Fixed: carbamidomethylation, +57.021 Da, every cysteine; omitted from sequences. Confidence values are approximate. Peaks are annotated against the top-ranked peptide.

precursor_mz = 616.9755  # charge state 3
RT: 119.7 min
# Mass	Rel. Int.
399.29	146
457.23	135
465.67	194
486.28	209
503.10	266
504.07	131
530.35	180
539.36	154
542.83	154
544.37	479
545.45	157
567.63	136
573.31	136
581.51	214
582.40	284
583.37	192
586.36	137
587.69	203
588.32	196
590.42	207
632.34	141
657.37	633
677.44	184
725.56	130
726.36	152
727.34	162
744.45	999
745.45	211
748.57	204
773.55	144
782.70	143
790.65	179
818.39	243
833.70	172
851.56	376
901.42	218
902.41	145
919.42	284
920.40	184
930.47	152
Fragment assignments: 399.29: y3 | 465.67: y8^2+ | 486.28: y4 | 544.37: b8-H2O^2+ | 632.34: b5 | 657.37: y6 | 744.45: y7 | 745.45: y7 M+1 | 773.55: b13-H2O^2+ | 818.39: b6 | 901.42: b7-H2O | 902.41: b7-H2O M+1 | 919.42: b7 | 920.40: b7 M+1 | 930.47: y8
Sequence: SHIFFWTWSGNSLTR(+10.01)
Estimated confidence: 0.99
Other possibilities: none
Mods: a heavy SILAC label on R15; Elemental formula: C81[13C]6H119N19[15N]4O22; Calculated mass: 1847.8983 Da; Intensity explained: 49%; Backbone bonds with an ion: 7 of 14; From protein: Echinoderm microtubule-associated protein-like 4 (EML4, Q9HC35); Residues: 431-445; Species: Homo sapiens; Neutral mass: 1847.905 Da; Order taken from the database: S1-F5, G10-N11, L13-R15

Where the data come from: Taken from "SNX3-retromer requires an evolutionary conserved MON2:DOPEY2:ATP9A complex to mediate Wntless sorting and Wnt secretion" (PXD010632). Organism: Homo sapiens. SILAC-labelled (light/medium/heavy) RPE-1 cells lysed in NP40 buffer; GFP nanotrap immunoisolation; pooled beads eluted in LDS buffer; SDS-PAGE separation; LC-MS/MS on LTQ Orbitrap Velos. enzyme=trypsin. The instrument in this experiment was LTQ Orbitrap Velos; ions were fragmented by CID. Fragment m/z values are accurate only to about 0.5.